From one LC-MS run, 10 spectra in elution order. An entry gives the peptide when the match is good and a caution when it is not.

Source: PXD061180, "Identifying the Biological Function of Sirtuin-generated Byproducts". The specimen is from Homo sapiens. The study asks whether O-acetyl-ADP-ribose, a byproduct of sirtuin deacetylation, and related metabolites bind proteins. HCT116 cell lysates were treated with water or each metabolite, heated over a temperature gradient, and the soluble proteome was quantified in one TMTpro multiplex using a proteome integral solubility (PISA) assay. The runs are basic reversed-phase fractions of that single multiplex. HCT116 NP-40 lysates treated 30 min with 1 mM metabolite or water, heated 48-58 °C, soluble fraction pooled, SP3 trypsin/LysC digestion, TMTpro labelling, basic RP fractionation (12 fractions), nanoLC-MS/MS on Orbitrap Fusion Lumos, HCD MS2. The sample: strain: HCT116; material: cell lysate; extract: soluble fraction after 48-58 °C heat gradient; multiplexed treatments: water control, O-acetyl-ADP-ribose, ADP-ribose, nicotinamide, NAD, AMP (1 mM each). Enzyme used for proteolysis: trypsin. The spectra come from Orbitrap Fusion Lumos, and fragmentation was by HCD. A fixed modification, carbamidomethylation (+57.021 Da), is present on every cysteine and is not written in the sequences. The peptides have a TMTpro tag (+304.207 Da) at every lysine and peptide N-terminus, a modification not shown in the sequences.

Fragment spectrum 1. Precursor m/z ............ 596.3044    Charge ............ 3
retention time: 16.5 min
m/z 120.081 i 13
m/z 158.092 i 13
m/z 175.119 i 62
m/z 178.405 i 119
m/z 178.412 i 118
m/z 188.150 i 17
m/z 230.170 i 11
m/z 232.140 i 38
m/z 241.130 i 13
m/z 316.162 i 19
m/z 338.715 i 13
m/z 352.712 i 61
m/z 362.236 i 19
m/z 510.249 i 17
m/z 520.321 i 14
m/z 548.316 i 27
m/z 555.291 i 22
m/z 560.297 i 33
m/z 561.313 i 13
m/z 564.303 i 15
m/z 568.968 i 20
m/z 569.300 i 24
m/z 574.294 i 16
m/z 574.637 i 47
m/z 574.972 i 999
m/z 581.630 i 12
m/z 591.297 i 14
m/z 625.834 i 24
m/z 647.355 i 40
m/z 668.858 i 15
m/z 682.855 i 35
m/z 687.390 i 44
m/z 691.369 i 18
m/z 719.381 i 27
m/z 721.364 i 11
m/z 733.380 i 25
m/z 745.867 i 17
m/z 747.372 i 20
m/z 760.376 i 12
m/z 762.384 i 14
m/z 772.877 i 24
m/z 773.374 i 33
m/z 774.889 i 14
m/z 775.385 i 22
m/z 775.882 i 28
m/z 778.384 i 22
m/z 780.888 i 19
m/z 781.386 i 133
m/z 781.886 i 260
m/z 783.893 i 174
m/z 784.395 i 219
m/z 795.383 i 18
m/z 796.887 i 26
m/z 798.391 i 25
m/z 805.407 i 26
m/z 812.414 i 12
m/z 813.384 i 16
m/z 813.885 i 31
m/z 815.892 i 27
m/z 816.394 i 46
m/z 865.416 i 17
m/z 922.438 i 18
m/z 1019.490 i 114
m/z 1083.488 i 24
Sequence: GWRPGSGFTNTM[+15.9949]R [80%]
Peak annotations: imm F = 120.081, y(1)-NH3 = 158.092, y(1) = 175.119, b(3)++ = 352.712, b(1) = 362.236, a(2) = 520.321, b(2) = 548.316, y(5)-CH4SO = 574.294, p-CH4SO+++ = 574.972, b(9)++ = 625.834, b(10)++ = 682.855, b(3)-NH3 = 687.390, y(6)-CH4SO = 721.364, b(11)++ = 733.380, y(7)-CH4SO = 778.384, b(12)-NH3++ = 798.391, y(8)-CH4SO = 865.416, y(9)-CH4SO = 922.438, y(10)-CH4SO = 1019.490, y(10) = 1083.488

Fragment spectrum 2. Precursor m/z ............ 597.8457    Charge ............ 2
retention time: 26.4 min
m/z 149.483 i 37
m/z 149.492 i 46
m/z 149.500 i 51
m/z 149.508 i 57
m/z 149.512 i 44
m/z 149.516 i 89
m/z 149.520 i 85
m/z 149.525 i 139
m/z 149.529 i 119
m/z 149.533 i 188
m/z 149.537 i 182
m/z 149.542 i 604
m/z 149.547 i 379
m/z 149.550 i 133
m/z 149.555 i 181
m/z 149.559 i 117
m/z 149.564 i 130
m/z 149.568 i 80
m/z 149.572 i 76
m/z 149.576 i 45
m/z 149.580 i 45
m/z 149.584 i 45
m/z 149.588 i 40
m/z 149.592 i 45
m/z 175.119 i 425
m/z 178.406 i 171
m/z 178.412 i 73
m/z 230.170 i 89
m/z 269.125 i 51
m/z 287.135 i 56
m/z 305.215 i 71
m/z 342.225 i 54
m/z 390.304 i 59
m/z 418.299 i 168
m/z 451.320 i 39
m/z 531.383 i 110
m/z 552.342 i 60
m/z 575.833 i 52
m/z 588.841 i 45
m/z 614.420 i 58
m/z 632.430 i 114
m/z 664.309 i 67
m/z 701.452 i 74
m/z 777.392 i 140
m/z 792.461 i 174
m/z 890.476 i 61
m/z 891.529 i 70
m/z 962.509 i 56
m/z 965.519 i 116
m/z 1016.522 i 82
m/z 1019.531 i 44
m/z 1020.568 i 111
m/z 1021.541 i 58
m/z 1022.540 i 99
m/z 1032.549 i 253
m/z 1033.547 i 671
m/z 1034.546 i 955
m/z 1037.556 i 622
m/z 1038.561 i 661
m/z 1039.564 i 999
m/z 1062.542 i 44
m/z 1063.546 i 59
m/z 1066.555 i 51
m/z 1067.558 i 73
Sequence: LLTCVER [99%]
PTMs: only the fixed ones
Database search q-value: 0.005
Peak annotations: y(1) = 175.119, y(2)-NH3 = 287.135, whole tag = 305.215, a(1) = 390.304, b(1) = 418.299, b(2) = 531.383, p-H2O++ = 588.841, b(3)-H2O = 614.420, b(3) = 632.430, y(5) = 664.309, y(6) = 777.392, b(4) = 792.461, b(5) = 891.529, b(6) = 1020.568

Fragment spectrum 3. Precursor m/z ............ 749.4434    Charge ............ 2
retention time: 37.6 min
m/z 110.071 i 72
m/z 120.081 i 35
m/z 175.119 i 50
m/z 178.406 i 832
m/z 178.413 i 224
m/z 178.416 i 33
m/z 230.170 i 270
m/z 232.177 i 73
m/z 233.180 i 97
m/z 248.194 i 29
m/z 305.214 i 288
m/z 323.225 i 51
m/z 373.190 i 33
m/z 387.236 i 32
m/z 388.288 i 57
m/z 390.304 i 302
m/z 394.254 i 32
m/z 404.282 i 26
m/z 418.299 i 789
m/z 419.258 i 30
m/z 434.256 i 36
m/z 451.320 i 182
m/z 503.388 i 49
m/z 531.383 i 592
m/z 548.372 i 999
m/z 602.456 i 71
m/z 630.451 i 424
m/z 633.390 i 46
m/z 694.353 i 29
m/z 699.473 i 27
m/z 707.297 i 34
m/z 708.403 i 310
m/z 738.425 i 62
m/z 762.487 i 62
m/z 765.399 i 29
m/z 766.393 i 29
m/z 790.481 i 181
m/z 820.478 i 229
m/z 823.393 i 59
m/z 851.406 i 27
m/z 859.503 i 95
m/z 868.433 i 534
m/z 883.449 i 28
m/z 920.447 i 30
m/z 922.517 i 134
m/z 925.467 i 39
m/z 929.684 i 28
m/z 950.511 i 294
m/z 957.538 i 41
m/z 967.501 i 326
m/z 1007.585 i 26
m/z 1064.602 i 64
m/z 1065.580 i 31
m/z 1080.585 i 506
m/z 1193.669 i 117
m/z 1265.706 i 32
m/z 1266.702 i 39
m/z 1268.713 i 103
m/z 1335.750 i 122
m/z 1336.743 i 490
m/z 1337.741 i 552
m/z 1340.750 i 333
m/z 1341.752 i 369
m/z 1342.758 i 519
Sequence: ILVCCPK [99%]
PTMs: only the fixed ones
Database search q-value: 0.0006
Peak annotations: whole tag = 305.214, internal-LVC = 373.190, a(1) = 390.304, b(1) = 418.299, y(1) = 451.320, a(2) = 503.388, b(2) = 531.383, y(2) = 548.372, a(3) = 602.456, b(3) = 630.451, y(3) = 708.403, a(4) = 762.487, b(4) = 790.481, y(4)-NH3 = 851.406, y(4) = 868.433, a(5) = 922.517, b(5) = 950.511, y(5) = 967.501, y(6) = 1080.585

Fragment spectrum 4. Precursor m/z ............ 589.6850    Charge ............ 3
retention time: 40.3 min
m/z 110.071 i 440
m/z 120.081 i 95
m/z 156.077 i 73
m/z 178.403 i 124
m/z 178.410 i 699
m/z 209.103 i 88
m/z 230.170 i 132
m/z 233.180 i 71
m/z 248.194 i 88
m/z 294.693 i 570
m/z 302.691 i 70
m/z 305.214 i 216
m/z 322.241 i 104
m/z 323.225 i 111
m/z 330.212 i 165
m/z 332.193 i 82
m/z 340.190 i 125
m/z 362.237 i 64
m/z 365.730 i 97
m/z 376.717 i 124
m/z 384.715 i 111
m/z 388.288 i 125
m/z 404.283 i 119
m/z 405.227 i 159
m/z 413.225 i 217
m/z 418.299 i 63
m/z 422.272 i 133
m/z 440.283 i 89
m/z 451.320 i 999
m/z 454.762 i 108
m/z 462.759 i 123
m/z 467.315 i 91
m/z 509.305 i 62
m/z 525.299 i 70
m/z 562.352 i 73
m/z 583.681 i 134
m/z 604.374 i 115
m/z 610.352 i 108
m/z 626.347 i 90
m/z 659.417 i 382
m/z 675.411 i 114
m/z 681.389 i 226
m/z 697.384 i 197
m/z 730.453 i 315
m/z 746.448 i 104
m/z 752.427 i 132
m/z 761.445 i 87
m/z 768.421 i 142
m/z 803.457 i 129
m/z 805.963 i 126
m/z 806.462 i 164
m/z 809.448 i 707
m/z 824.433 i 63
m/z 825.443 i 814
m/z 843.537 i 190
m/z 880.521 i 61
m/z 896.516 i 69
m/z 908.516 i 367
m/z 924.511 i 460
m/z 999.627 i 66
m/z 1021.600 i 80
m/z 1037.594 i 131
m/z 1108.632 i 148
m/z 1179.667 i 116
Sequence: unidentified

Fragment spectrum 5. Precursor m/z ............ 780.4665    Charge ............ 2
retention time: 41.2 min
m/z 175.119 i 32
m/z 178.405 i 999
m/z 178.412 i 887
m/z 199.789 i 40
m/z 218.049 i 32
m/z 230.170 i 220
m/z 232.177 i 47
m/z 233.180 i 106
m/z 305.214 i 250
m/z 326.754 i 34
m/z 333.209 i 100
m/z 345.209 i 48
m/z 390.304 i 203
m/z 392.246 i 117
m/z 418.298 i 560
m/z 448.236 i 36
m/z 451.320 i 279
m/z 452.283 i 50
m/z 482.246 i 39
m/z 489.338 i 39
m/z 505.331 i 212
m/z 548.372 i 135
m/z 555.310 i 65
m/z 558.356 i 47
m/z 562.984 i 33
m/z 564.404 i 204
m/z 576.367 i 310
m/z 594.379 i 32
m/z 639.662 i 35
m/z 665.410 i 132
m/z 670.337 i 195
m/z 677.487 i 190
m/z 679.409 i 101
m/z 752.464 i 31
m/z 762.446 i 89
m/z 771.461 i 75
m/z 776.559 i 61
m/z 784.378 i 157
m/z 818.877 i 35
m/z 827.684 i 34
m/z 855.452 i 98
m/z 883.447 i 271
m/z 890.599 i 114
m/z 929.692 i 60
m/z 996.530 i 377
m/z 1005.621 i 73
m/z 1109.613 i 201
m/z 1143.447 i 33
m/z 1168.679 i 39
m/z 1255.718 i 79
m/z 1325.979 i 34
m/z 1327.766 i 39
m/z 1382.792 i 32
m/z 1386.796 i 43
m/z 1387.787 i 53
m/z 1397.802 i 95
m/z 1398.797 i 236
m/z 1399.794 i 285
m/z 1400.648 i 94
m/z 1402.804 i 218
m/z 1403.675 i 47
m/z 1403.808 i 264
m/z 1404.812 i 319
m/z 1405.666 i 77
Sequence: SYDNVLIK [99%]
PTMs: only the fixed ones
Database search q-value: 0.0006
Peak annotations: whole tag = 305.214, b(1) = 392.246, y(1) = 451.320, b(2) = 555.310, y(2) = 564.404, b(3) = 670.337, y(3) = 677.487, p-H2O++ = 771.461, y(4) = 776.559, b(4) = 784.378, a(5) = 855.452, b(5) = 883.447, y(5) = 890.599, b(6) = 996.530, y(6) = 1005.621, b(7) = 1109.613, y(7) = 1168.679

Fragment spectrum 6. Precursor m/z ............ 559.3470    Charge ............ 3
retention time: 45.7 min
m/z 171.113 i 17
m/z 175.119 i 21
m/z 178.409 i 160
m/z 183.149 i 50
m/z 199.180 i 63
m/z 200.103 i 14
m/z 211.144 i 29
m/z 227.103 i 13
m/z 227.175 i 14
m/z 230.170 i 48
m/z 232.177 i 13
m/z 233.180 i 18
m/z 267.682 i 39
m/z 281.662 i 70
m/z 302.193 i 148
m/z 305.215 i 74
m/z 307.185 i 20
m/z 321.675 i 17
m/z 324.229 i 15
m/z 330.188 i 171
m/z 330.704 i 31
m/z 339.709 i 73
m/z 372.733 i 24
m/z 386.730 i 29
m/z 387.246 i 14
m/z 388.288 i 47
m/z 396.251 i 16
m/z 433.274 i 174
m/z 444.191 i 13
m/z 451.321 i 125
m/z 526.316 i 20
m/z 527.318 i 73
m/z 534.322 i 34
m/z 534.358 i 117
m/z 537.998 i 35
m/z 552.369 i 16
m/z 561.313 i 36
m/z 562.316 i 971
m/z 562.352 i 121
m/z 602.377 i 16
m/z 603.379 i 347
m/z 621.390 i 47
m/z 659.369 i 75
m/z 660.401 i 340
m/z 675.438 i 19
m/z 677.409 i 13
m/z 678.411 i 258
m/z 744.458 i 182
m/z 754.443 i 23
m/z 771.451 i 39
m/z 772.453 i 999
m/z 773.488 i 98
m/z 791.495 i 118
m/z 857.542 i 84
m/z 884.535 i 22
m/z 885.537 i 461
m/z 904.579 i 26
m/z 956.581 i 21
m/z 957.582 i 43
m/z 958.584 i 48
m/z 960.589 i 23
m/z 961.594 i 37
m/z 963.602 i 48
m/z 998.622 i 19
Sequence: QEPLLIGST[-18.0106]K [60%] / QEPLLIGS[-18.0106]TK [30%]
The fragments leave the site open.
Peak annotations (top candidate): internal-IG = 171.113, internal-PL-CO = 183.149, internal-LL-CO = 199.180, internal-PL = 211.144, internal-EP = 227.103, internal-LL = 227.175, y(2)++ = 267.682, y(3)-H2O++ = 302.193, whole tag = 305.215, internal-PLL = 324.229, y(4)-H2O++ = 330.704, y(4)++ = 339.709, y(5)-H2O++ = 387.246, y(5)++ = 396.251, b(1) = 433.274, y(1) = 451.321, a(2) = 534.322, y(2) = 534.358, b(2) = 562.316, y(3)-H2O = 603.379, y(3) = 621.390, b(3) = 659.369, y(4)-H2O = 660.401, y(4) = 678.411, a(4) = 744.458, b(4)-H2O = 754.443, b(4) = 772.453, y(5)-H2O = 773.488, y(5) = 791.495, a(5) = 857.542, b(5) = 885.537, y(6) = 904.579, b(6) = 998.622

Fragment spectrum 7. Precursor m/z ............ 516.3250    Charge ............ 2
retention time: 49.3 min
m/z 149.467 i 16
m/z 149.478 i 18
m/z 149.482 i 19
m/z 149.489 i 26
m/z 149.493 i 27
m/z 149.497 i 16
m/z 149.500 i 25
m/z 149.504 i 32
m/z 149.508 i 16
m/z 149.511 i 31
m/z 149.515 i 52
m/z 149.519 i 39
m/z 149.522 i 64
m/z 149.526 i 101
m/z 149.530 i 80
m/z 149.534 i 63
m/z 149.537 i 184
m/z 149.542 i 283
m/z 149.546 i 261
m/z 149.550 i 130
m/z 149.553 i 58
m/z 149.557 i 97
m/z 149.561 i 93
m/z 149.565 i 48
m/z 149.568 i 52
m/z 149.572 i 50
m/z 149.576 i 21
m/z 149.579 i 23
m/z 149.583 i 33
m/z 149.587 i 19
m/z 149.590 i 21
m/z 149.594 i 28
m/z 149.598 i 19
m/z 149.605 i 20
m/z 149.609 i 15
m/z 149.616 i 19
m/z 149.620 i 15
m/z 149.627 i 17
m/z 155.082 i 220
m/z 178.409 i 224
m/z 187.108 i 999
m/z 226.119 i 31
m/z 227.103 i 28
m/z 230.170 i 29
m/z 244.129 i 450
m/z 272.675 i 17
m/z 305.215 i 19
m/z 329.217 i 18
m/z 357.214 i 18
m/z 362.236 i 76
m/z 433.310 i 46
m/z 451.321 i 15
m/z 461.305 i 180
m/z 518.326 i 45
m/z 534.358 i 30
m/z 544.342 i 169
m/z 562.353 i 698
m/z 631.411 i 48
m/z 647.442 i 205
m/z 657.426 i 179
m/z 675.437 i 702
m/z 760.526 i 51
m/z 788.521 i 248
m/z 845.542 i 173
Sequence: GVTIIGPA [99%]
PTMs: only the fixed ones
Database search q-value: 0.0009
Peak annotations: internal-GP = 155.082, y(2) = 187.108, y(3)-H2O = 226.119, y(3) = 244.129, whole tag = 305.215, y(4) = 357.214, b(1) = 362.236, a(2) = 433.310, b(2) = 461.305, a(3) = 534.358, b(3)-H2O = 544.342, b(3) = 562.353, a(4) = 647.442, b(4)-H2O = 657.426, b(4) = 675.437, a(5) = 760.526, b(5) = 788.521, b(6) = 845.542

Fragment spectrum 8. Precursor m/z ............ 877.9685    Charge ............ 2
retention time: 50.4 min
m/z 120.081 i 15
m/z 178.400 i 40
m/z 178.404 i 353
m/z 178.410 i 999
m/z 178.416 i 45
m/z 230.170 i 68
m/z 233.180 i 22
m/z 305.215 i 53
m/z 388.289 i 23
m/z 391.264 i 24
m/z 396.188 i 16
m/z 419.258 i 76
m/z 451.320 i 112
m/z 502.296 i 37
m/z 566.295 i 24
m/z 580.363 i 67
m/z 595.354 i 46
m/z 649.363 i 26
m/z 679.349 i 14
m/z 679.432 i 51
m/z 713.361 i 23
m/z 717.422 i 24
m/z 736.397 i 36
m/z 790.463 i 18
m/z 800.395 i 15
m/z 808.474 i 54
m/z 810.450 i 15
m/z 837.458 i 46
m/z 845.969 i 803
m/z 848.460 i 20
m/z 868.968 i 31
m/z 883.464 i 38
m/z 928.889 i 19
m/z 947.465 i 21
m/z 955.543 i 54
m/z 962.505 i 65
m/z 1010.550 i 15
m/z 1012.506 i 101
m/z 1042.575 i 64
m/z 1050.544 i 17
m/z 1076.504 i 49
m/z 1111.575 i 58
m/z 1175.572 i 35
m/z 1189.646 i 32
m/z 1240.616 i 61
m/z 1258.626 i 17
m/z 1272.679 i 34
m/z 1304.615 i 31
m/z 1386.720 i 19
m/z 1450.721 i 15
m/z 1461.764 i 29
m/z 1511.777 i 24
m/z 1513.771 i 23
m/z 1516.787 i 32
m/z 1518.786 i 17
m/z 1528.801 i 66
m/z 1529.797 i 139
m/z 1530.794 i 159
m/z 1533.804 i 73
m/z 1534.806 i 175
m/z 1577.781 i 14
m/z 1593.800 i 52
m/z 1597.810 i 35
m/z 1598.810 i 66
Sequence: NM[+15.9949]FSFEVEK [99%]
PTMs: oxidation on M2
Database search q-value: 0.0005
Peak annotations: imm F = 120.081, whole tag = 305.215, a(1) = 391.264, b(1) = 419.258, y(1) = 451.320, b(2)-CH4SO = 502.296, b(2) = 566.295, y(2) = 580.363, b(3)-CH4SO = 649.363, y(3) = 679.432, b(3) = 713.361, b(4)-CH4SO = 736.397, y(4)-H2O = 790.463, b(4) = 800.395, y(4) = 808.474, p-CH4SO++ = 845.969, p-H2O++ = 868.968, b(5)-CH4SO = 883.464, b(5) = 947.465, y(5) = 955.543, b(6)-CH4SO = 1012.506, y(6) = 1042.575, b(6) = 1076.504, b(7)-CH4SO = 1111.575, b(7) = 1175.572, y(7) = 1189.646, b(8)-CH4SO = 1240.616, y(8)-CH4SO = 1272.679, b(8) = 1304.615

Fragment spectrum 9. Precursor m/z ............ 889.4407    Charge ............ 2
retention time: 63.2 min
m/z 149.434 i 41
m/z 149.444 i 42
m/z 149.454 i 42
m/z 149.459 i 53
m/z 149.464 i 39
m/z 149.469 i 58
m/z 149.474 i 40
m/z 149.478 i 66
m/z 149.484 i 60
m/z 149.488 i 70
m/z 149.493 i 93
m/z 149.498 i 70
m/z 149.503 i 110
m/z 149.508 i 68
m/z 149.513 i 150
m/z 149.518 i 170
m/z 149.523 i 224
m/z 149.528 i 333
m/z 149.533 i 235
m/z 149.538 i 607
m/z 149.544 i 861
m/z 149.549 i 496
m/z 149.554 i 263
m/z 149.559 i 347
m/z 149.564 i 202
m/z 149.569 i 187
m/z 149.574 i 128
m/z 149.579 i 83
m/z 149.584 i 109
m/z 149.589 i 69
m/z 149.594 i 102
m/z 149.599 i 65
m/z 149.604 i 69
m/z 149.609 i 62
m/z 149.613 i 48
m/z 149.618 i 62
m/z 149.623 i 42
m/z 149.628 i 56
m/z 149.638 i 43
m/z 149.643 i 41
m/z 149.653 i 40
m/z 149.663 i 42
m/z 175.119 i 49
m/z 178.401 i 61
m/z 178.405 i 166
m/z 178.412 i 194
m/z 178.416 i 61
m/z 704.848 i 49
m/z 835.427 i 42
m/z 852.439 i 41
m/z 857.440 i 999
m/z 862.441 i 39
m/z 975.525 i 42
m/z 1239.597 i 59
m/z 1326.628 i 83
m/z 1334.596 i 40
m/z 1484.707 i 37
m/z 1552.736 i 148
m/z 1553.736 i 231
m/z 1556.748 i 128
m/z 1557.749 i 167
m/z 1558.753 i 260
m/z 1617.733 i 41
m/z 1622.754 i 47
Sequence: M[+15.9949]SCNLITGMFQR [70%]
Peak annotations: y(1) = 175.119, y(7)-NH3 = 835.427, y(7) = 852.439, p-CH4SO++ = 857.440, b(5)-CH4SO = 862.441, b(6)-CH4SO = 975.525, y(10) = 1239.597, y(11) = 1326.628

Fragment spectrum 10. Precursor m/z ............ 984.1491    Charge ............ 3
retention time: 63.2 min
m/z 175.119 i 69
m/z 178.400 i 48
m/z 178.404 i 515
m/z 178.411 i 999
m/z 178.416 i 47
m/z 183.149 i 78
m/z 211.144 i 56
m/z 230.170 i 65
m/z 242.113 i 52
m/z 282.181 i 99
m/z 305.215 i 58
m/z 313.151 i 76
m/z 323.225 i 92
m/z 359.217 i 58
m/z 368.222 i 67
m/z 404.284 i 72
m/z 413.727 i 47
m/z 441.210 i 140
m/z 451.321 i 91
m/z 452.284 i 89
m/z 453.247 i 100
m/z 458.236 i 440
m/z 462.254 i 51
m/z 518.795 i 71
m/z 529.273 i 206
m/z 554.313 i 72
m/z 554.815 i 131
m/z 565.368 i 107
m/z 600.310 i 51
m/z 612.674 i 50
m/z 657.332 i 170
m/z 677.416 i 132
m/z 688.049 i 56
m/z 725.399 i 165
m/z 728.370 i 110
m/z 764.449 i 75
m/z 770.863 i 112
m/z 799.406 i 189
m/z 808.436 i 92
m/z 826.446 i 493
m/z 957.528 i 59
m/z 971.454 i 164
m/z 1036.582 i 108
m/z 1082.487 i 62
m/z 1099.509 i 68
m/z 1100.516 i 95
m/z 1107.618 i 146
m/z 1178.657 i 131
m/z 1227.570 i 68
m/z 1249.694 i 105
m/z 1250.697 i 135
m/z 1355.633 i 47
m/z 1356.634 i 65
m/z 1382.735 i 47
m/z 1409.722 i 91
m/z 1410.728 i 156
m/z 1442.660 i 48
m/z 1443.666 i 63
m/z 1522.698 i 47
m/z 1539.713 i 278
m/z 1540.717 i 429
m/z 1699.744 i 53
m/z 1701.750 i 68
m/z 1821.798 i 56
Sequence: FLCTPLAAACPSGAQQGDAAGAAPGER as its M+2 isotope [99%]
PTMs: only the fixed ones
Peak annotations: y(1) = 175.119, internal-PL-CO = 183.149, internal-PL = 211.144, internal-PSG = 242.113, internal-PLA = 282.181, whole tag = 305.215, internal-PSGA = 313.151, y(4)-NH3 = 441.210, b(1) = 452.284, y(4) = 458.236, y(5) = 529.273, b(2) = 565.368, y(6) = 600.310, y(7) = 657.332, b(3) = 725.399, y(8) = 728.370, y(9) = 799.406, b(4)-H2O = 808.436, b(4) = 826.446, y(11) = 971.454, b(6) = 1036.582, y(12)-NH3 = 1082.487, y(12) = 1099.509, y(12) 13C = 1100.516, b(7) = 1107.618, b(8) = 1178.657, y(13) = 1227.570, b(9) = 1249.694, b(9) 13C = 1250.697, y(15) = 1355.633, y(15) 13C = 1356.634, b(10) = 1409.722, b(10) 13C = 1410.728, y(16) = 1442.660, y(16) 13C = 1443.666, y(17)-NH3 = 1522.698, y(17) = 1539.713, y(17) 13C = 1540.717, y(18) = 1699.744